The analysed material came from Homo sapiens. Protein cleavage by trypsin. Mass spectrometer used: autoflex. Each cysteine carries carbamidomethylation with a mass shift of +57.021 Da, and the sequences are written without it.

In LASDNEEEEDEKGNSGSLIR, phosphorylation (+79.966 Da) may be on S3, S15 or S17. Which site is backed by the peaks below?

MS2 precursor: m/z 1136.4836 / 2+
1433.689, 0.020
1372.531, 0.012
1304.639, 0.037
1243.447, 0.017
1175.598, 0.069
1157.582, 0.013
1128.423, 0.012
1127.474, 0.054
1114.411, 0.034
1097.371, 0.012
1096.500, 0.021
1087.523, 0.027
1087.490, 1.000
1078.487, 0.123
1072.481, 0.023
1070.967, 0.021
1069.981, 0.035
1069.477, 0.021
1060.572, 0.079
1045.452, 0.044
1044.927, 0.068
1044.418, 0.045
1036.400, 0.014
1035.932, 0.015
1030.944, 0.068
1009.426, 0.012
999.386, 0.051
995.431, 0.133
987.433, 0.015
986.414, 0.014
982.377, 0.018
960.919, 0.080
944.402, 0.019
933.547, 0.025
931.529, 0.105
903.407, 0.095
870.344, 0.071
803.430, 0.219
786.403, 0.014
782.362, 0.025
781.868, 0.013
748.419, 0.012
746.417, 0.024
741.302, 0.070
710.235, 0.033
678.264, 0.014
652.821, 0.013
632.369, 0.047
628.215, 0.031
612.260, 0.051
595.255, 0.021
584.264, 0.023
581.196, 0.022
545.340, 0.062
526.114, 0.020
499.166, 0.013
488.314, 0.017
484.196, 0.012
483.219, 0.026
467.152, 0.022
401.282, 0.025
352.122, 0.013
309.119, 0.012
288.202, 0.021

The site of modification is S3; the peptide is LAS[+79.9663]DNEEEEDEKGNSGSLIR. Putting the modification on S3 matches y8 at 803.430, y16^2 at 903.407 and y9 at 931.529; putting it on S15 does not. Evidence: y8 at 803.430, y16^2 at 903.407 and y9 at 931.529. Fits S3. Does not fit S17.

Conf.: 99%
Fragment assignments:
| m/z | ion |
|---|---|
| 288.202 | y2 |
| 352.122 | b3 |
| 401.282 | y3 |
| 467.152 | b4 |
| 483.219 | b5-98 |
| 488.314 | y4 |
| 526.114 | int S[+79.9663]DNE |
| 545.340 | y5 |
| 581.196 | b5 |
| 612.260 | b6-98 |
| 632.369 | y6 |
| 652.821 | y12^2 |
| 710.235 | b6 |
| 741.302 | b7-98 |
| 746.417 | y7 |
| 781.868 | y14^2 |
| 786.403 | y8-17 |
| 803.430 | y8 |
| 870.344 | b8-98 |
| 903.407 | y16^2 |
| 931.529 | y9 |
| 960.919 | y17^2 |
| 995.431 | y18-98^2 |
| 999.386 | b9-98 |
| 1030.944 | y19-98^2 |
| 1044.418 | y18^2 |
| 1044.927 | y18^2 iso1 |
| 1060.572 | y10 |
| 1087.490 | p-98^2 |
| 1097.371 | b9 |
| 1114.411 | b10-98 |
| 1127.474 | p-18^2 |
| 1157.582 | y11-18 |
| 1175.598 | y11 |
| 1243.447 | b11-98 |
| 1304.639 | y12 |
| 1433.689 | y13 |